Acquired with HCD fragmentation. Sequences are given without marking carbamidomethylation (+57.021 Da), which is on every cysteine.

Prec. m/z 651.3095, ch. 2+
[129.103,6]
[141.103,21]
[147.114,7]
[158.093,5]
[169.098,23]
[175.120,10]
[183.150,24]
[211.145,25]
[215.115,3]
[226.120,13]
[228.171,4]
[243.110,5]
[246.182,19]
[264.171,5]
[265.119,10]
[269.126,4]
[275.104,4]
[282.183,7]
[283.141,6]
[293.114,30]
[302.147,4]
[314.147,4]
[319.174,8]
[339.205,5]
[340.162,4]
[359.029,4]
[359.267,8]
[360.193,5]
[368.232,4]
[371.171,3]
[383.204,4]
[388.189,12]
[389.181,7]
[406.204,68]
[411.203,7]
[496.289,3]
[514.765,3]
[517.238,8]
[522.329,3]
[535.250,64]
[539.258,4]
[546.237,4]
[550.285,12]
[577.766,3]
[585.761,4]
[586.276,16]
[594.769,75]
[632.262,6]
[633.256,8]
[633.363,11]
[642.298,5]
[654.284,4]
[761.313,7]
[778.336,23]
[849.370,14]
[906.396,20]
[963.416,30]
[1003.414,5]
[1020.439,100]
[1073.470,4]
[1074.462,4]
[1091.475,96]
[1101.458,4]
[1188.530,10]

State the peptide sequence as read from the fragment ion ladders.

With m/z 651.3095 and charge 2+, the precursor has a neutral mass of 1300.604 Da.

The y-ion series, read from the C-terminus, with a start of 19.018 (water plus a proton):
y1 175.120: +156.102 = R
y3 319.174: +144.054 = possibly G + S
y4 406.204: +87.030 = S
y5 535.250: +129.046 = E
y7 778.336: +243.086 = possibly D + Q, or E + N, or G + W
y8 849.370: +71.034 = A
y9 906.396: +57.026 = G
y10 963.416: +57.020 = G
y11 1020.439: +57.023 = G
y12 1091.475: +71.036 = A
y13 1188.530: +97.055 = P
Delta (MH+ - last y): 113.08 = L/I

Stepping through the b ions from the N-terminus, beginning from a proton (1.007):
b2 211.145: +210.138 = possibly L/I + P
b3 282.183: +71.038 = A
b4 339.205: +57.022 = G

These steps get as far as LPAGGGA[gap 243.086]ES[gap 144.054]R, leaving the gaps open. Read L as L or I.

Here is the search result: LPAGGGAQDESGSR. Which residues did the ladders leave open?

243.086: QD, 243.086 by calculation
144.054: GS, 144.053 by calculation
Peptide mass: 1300.601 Da (calculated).

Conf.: near certain, 99%
Identified fragments:
y1	175.120
y3	319.174
y4	406.204
y5	535.250
y7	778.336
y8	849.370
y9	906.396
y10	963.416
y11	1020.439
y12	1091.475
y12(2+)	546.237
y13	1188.530
y13(2+)	594.769
b2	211.145
b3	282.183
b4	339.205
y1-NH3	158.093
y3-NH3	302.147
y4-NH3	389.181
y5-H2O	517.238
y6-H2O	632.262
y6-NH3	633.256
y7-NH3	761.313
y11-NH3	1003.414
y12-H2O	1073.470
y13-H2O(2+)	585.761
b3-H2O	264.171
a2	183.150
internal PA-CO	141.103
internal PA	169.098
internal PAG	226.120
internal AGGG	243.110
internal PAGG	283.141
internal GGAQ	314.147
internal PAGGG	340.162
internal PAGGGA	411.203